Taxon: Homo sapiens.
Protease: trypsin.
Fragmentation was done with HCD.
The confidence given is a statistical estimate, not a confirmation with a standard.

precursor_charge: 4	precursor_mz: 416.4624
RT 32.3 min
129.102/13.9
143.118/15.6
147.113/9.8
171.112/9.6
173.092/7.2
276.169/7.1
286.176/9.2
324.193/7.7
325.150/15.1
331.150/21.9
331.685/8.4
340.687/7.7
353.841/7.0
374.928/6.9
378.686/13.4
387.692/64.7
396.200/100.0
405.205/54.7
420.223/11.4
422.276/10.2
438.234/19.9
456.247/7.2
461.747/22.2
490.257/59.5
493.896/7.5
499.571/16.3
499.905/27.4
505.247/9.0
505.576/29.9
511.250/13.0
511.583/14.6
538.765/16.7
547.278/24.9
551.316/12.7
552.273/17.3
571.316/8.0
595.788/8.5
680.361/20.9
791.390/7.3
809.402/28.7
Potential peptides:
1) IPGTSNNGLEEEFKK (very strong, 99%)
Mods: none
Elemental formula: C72H115N19O26
Theoretical neutral mass: 1661.8261 Da
Mass error: -3.3 ppm
Backbone bonds with an ion: 9 of 14
Precursor neutral mass: 1661.820 Da
Stretches of unproven order: I1-S5, F13-K14
What each peak is: y1-H2O at 129.102 | internal GL-CO at 143.118 | y1 at 147.113 | internal GL at 171.112 | internal FK at 276.169 | y5++ at 340.687 | y6-H2O++ at 396.200 | y6++ at 405.205 | y3 at 422.276 | b5-H2O at 438.234 | b5 at 456.247 | y7++ at 461.747 | y8++ at 490.257 | y9-NH3++ at 538.765 | y9++ at 547.278 | y4 at 551.316 | b6-H2O at 552.273 | y10-NH3++ at 595.788 | y5 at 680.361 | y6-H2O at 791.390 | y6 at 809.402